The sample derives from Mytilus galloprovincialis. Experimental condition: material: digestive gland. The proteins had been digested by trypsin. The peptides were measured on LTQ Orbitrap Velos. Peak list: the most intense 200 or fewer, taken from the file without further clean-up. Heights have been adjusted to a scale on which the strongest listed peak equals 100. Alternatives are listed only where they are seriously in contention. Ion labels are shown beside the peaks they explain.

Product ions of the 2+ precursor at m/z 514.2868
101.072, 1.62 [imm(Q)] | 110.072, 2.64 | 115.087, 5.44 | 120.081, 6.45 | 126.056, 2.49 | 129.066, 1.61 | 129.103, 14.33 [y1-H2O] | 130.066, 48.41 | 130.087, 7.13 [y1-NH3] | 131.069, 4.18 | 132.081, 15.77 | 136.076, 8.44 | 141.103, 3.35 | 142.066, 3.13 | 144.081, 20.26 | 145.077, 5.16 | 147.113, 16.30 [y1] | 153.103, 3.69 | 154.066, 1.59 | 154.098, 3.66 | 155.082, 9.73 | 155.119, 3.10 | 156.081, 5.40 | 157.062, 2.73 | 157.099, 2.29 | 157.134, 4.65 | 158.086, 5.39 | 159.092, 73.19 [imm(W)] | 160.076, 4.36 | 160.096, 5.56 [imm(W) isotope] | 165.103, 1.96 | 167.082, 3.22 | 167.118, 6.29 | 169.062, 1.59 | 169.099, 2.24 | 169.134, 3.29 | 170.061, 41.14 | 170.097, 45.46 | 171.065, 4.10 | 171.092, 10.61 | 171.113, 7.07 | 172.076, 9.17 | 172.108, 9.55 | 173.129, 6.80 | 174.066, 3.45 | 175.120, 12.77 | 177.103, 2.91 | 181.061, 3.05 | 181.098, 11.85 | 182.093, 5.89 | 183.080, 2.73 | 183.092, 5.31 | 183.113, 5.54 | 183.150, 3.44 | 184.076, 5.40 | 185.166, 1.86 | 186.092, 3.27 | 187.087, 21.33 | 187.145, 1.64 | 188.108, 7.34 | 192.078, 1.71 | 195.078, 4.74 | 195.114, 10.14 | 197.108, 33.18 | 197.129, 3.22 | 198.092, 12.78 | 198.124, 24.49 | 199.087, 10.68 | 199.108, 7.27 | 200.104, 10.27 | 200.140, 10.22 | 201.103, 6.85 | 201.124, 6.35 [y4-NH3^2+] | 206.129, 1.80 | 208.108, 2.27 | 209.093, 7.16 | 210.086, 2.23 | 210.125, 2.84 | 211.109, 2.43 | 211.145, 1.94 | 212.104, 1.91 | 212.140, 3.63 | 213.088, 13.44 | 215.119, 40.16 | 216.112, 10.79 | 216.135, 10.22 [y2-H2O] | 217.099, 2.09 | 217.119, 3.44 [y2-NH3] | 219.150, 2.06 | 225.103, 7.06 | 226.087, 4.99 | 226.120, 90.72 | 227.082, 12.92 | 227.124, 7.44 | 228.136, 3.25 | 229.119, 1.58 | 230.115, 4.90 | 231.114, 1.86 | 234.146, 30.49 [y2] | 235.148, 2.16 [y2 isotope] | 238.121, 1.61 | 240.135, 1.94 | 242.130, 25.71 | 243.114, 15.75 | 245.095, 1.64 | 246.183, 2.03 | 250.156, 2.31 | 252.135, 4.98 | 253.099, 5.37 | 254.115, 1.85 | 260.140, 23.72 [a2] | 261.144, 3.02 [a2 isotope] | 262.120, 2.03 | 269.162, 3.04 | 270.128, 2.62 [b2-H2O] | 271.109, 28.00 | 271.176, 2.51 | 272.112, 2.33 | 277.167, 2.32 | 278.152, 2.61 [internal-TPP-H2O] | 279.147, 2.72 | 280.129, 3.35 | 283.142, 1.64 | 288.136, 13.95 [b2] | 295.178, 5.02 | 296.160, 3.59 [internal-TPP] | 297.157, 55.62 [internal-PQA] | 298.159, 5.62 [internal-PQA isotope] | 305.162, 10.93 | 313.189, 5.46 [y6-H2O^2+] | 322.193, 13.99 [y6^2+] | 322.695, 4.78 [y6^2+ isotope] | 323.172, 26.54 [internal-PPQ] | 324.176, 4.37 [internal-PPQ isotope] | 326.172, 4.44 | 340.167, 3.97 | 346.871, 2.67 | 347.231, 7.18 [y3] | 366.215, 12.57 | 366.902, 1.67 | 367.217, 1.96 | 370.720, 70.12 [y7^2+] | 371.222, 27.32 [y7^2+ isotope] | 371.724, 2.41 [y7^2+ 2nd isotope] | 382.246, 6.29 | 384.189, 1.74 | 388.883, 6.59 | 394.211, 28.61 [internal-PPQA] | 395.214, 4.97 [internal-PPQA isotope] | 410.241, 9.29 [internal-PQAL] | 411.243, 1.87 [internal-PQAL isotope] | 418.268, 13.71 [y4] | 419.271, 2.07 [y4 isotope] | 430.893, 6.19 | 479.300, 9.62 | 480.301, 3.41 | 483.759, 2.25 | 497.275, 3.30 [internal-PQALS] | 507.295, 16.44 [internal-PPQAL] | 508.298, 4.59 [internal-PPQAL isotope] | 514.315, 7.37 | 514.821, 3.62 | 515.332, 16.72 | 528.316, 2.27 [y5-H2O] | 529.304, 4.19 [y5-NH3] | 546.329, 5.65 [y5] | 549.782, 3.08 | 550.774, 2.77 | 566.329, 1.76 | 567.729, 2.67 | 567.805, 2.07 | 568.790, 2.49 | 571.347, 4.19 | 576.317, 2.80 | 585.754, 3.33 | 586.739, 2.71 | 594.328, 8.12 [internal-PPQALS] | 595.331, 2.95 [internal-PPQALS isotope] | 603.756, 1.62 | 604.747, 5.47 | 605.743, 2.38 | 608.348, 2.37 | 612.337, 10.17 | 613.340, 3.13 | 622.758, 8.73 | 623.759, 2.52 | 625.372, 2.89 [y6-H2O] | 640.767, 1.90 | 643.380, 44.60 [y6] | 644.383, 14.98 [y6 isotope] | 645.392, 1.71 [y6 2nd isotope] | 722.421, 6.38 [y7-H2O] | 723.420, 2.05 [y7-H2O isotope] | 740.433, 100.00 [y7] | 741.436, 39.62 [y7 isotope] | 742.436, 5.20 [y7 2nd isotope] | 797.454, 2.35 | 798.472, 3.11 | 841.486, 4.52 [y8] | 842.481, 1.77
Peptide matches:
1) WTPPQALSK - firm, 99%
Mods: none; Molecular formula: C48H74N12O13; Theoretical neutral mass: 1026.5498 Da; Bond coverage: 8 of 8; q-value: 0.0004; Protein match: Carboxylic ester hydrolase (MGAL_10B054971, A0A8B6HFQ0); Protein positions: 58-66; Organism: Mytilus galloprovincialis; Neutral mass: 1026.559 Da; Stretches of unproven order: none